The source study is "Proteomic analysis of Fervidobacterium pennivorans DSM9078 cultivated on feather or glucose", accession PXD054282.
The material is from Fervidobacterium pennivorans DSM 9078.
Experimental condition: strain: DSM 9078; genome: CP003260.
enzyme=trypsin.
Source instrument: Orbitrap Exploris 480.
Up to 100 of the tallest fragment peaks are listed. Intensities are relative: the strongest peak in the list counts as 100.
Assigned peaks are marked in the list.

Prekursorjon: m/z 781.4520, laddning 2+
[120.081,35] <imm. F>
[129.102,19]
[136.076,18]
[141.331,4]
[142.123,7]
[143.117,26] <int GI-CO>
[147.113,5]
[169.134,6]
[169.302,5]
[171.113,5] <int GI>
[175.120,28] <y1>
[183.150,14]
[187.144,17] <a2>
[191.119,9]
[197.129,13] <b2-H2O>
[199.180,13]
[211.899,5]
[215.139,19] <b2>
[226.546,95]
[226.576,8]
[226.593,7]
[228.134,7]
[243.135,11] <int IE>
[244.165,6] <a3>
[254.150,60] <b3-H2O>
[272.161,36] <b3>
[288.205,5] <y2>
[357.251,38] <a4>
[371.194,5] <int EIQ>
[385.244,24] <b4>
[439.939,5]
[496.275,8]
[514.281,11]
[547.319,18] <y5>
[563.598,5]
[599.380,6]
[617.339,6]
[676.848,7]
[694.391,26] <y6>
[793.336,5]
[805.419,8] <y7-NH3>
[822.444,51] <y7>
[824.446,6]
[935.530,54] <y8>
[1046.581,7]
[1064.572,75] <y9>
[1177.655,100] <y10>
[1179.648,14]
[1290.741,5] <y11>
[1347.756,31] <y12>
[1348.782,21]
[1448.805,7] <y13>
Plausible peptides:
* LTGIIEIQFGTTIR 0.99
Elemental formula: C71H120N18O21; Intensity explained: 69%; Backbone bonds with an ion: 11 of 13; Protein's organism: Fervidobacterium pennivorans; Measured neutral mass: 1560.889 Da